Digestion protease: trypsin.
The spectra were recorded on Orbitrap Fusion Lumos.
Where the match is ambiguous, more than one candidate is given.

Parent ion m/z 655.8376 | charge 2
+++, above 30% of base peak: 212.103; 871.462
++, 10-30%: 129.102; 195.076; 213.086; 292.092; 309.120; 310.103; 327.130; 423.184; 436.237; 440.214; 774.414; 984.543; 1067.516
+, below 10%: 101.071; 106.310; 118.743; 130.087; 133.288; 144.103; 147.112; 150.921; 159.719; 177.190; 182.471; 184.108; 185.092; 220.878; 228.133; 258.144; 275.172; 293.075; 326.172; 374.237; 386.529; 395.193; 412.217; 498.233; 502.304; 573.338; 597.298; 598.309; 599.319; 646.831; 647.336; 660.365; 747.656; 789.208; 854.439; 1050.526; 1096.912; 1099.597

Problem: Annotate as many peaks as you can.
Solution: 147.112 y1 +K | 275.172 y2 +Q | 374.237 y3 +V | 502.304 y4 +Q | 573.338 y5 +A | 660.365 y6 +S | 774.414 y7 +N | 871.462 y8 +P | 436.237 y8++ | 984.543 y9 +L | 212.103 b2 +NP | 327.130 b3 +D | 440.214 b4 +L | 129.102 y1-H2O | 130.087 y1-NH3 | 258.144 y2-NH3 | 854.439 y8-NH3 | 195.076 b2-NH3 | 309.120 b3-H2O | 310.103 b3-NH3 | 423.184 b4-NH3 | 184.108 a2 | 412.217 a4 | 646.831 prec-H2O++ | 647.336 prec-NH3++ | 185.092 int(PD-CO) | 213.086 int(PD) | 228.133 int(QV) | 326.172 int(PDL) | 498.233 int(PNSAQ) | 597.298 int(PNSAQV) | 101.071 imm. Q

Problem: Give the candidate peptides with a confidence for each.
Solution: NPDLPNSAQVQK, probability 99%

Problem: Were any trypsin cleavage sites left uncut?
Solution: Zero.

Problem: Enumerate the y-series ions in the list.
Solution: y1, y2, y3, y4, y5, y6, y7, y8 and y9.

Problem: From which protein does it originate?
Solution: ISWI protein (smarca5.S, Q6DFM0), residues 796 to 807; it is shared, with other genes numbering 2.

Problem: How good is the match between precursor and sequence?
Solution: The deviation from the calculated m/z of 655.8386 is -1.5 ppm.